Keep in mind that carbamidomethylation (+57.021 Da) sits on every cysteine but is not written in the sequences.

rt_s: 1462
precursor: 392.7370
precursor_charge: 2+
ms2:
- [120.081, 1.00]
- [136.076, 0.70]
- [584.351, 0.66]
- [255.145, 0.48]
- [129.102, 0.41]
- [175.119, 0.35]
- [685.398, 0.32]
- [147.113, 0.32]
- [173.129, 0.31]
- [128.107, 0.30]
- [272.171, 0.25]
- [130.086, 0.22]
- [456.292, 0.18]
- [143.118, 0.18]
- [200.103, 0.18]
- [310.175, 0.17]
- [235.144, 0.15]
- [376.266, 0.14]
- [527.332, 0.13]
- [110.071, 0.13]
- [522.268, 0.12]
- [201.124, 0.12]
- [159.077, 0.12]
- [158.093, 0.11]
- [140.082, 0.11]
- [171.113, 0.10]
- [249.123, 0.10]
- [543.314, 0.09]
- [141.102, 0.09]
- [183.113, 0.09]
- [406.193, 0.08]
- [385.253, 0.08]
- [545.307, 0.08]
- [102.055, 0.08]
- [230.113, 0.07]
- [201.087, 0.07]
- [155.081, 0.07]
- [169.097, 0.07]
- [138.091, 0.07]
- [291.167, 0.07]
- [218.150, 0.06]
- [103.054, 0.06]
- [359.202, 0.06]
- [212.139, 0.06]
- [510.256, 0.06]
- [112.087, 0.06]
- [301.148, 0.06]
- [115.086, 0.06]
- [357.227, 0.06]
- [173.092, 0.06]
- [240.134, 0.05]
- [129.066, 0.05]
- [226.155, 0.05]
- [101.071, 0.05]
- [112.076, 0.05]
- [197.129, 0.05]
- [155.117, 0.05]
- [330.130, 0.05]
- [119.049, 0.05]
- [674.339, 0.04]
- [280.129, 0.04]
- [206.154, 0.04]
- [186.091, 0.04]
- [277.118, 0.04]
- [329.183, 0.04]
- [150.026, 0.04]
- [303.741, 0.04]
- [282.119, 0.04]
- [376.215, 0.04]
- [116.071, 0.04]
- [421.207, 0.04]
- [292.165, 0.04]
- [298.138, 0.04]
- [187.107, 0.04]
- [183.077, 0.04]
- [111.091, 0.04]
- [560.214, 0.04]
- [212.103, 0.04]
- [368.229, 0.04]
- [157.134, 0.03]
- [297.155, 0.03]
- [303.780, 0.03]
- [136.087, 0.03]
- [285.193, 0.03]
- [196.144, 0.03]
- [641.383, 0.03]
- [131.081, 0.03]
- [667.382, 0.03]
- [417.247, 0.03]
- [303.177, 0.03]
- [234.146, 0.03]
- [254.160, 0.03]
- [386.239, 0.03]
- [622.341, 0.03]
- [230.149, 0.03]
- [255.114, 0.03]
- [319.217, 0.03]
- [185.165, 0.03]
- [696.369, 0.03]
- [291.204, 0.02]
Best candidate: VTGAALPR
Conf.: almost certain
Alternative assignments: -
Chemical formula: C34H61N11O10
Monoisotopic mass: 783.4603 Da
Intensity explained: 34%
Backbone bonds with an ion: 7 of 7
Observed mass: 783.459 Da
Order not shown by the fragments: none
Peak annotations: y1+ at 175.119; y2+ at 272.171; y3+ at 385.253; y4+ at 456.292; y5+ at 527.332; y6+ at 584.351; y7+ at 685.398; b2+ at 201.124; b4+ at 329.183; y1-NH3+ at 158.093; y2-H2O+ at 254.160; y2-NH3+ at 255.145; y3-NH3+ at 368.229; y7-H2O+ at 667.382; b2-H2O+ at 183.113; b3-H2O+ at 240.134; a2+ at 173.129; a3+ at 230.149; internal-GAA at 200.103; internal-TGA-H2O at 212.103; internal-TGA at 230.113; internal-TGAA at 301.148; immonium R-NH3 at 112.087

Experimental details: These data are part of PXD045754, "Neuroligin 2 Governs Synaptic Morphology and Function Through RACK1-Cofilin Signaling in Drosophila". Taxon: Drosophila melanogaster. The sample: extract: affinity pull-down. enzyme=trypsin. Mass spectrometer Q Exactive, fragmentation HCD.